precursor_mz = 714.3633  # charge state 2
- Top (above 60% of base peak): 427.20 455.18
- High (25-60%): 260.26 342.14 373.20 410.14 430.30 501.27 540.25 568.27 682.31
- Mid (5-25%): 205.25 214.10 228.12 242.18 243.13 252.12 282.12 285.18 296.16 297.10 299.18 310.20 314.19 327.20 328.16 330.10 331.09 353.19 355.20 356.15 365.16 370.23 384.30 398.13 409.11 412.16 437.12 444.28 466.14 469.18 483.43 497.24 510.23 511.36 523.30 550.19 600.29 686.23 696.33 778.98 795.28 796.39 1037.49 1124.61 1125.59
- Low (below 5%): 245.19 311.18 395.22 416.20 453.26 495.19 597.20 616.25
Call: GFVSNQIGDSLYK
Estimated probability: 0.90
Precursor error: +2.0 ppm
Matched intensity: 19%
Backbone bonds with an ion: 7 of 12
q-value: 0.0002
Protein match: TasA anchoring/assembly protein (tapA, P40949)
Protein's organism: Bacillus subtilis
Precursor neutral mass: 1426.712 Da
Fragment annotation: b(2) (205.25) | y(2) (310.20) | y(6)^2+ (342.14) | b(4)-H2O (373.20) | y(4) (510.23) | b(6)-NH3 (616.25) | y(6) (682.31) | y(7) (795.28) | y(7) 13C (796.39) | y(9) (1037.49) | y(10) (1124.61) | y(10) 13C (1125.59)

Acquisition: organism=Bacillus subtilis subsp. subtilis NCIB 3610 = ATCC 6051 = DSM 10. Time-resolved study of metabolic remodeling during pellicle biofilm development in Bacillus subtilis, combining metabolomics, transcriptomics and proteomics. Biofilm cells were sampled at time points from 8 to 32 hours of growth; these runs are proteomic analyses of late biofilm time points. Sample conditions: strain: NCIB 3610; material: pellicle biofilm cells; time: 28 h. Enzyme: trypsin. The fragmentation method was HCD. Expect fragment mass errors of up to 0.5 m/z.